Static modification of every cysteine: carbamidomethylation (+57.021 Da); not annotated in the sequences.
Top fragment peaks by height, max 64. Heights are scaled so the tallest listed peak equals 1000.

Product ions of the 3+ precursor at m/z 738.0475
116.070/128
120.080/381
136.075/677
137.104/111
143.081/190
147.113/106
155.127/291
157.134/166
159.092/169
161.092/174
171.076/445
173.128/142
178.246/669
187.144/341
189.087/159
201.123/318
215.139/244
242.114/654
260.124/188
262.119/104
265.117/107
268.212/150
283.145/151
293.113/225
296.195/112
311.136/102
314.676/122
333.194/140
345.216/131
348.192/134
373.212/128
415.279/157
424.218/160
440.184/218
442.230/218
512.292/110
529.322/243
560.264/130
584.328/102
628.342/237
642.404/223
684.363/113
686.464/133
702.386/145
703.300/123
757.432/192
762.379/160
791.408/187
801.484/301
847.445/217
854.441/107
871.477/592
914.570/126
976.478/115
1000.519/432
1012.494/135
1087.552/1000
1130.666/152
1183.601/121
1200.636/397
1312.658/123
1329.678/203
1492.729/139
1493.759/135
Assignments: y1 +K[Label:13C(6)15N(2)] 155.127; y2 +I 268.212; y3 +F 415.279; y4 +N 529.322; y5 +L 642.404; y6 +D 757.432; y7 +N 871.477; y8 +E 1000.519; y9 +S 1087.552; y10 +L 1200.636; y11 +E 1329.678; y12 +Y 1492.729; b2 +ST 189.087; b3 +A 260.124; b4 +I 373.212; b9 1012.494; y4-NH3 512.292; y7-NH3 854.441; y10-NH3 1183.601; y11-NH3 1312.658; b2-H2O 171.076; b3-H2O 242.114; b5-H2O 442.230; b7-H2O 702.386; a2 161.092; a4 345.216; IS-CO internal 173.128; IS internal 201.123; NF internal 262.119; YE-CO internal 265.117; FY-CO internal 283.145; YE internal 293.113; FY internal 311.136; SLF internal 348.192; FYE internal 440.184; F immonium 120.080; Y immonium 136.075
Proposed peptide: STAISLFYELSENDLNFIK[Label:13C(6)15N(2)]
Confidence: confident, 99%
Bond coverage: 15 of 18; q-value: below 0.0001; Precursor neutral mass: 2211.121 Da; Order not shown by the fragments: S1-T2, S5-F7

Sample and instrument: Sample source (organism): Homo sapiens. The sample: strain: PC-3; material: cells; extract: streptavidin pull-down of APEX-biotinylated proteins; silac mix: light empty-vector APEX control and heavy APEX-G3BP1. Peptides were generated by digestion with trypsin. The instrument in this experiment was Orbitrap Fusion Lumos; ions were fragmented by HCD.